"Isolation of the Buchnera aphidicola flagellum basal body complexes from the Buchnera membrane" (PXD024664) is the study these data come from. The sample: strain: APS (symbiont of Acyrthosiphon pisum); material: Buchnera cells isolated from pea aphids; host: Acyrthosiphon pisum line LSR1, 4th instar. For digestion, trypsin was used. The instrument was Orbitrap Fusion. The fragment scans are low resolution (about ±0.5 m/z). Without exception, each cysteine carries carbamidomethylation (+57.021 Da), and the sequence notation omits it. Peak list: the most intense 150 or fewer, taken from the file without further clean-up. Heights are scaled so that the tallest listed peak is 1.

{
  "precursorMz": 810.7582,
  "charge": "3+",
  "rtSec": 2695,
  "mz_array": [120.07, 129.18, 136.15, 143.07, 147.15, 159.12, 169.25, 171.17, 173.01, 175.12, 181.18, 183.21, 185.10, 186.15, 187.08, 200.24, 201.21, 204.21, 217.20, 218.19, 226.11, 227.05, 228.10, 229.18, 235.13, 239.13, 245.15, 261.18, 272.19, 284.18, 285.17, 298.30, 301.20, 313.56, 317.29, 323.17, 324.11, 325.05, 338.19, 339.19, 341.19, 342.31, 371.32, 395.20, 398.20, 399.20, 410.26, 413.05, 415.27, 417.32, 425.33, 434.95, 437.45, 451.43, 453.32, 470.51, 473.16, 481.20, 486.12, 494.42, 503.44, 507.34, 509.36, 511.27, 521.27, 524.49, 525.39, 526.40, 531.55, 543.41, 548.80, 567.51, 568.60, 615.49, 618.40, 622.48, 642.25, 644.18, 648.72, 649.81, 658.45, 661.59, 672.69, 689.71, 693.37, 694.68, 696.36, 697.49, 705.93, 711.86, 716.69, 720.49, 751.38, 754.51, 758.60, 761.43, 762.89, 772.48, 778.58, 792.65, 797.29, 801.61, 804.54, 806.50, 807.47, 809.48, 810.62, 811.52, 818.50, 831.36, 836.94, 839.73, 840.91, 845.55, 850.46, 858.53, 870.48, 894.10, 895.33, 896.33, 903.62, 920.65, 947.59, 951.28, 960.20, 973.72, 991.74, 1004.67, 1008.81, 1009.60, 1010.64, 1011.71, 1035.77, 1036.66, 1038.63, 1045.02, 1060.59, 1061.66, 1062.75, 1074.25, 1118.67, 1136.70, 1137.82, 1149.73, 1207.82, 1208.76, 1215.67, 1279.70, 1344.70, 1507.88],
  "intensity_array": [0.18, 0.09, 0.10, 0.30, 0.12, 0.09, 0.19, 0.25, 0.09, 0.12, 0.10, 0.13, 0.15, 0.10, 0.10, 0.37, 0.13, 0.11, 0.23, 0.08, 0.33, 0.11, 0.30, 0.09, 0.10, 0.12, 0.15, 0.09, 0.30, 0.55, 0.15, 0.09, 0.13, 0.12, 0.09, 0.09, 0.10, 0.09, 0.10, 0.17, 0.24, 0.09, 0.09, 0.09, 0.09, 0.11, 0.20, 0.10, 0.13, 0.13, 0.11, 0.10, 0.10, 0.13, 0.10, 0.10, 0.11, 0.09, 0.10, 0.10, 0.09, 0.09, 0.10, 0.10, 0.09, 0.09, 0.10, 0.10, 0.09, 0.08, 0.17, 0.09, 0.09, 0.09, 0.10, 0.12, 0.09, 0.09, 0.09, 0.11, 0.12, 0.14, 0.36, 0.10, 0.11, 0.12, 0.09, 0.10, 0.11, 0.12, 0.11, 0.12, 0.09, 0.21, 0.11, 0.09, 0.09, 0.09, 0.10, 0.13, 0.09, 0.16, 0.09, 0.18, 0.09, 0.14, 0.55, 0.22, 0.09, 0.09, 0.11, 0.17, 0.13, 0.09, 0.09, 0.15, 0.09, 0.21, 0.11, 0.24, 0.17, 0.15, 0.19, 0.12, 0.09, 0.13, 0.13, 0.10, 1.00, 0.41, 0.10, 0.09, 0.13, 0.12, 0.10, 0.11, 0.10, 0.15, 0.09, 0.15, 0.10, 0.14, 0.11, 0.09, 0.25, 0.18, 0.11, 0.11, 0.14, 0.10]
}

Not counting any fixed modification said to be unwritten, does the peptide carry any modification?
No, none.

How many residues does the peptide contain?
23 residues in total.

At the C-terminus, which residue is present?
That is arginine (R).

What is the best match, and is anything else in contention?
GIIMPQIAVYHATDINAFATGAR
Confidence: 99%
Lower-ranked matches: none

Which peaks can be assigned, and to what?
120.07 [F immonium] | 136.15 [Y immonium] | 171.17 [b2] | 175.12 [y1] | 228.10 [y2-H2O] | 284.18 [b3] | 415.27 [b4] | 622.48 [y6 or b6-H2O] | 672.69 [y13++ or y19+++] | 693.37 [y7] | 806.50 [b8-H2O] | 839.73 [y16++] | 920.65 [y9] | 960.20 [y18++] | 1008.81 [y19++] | 1074.25 [y20++] | 1136.70 [y11] | 1137.82 [y11 M+1] | 1344.70 [y13] | 1507.88 [y14]

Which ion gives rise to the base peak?
m/z 1008.81 is labelled y19++, which refers to the last 19 residues (PQIAVYHATDINAFATGAR), charge 2+.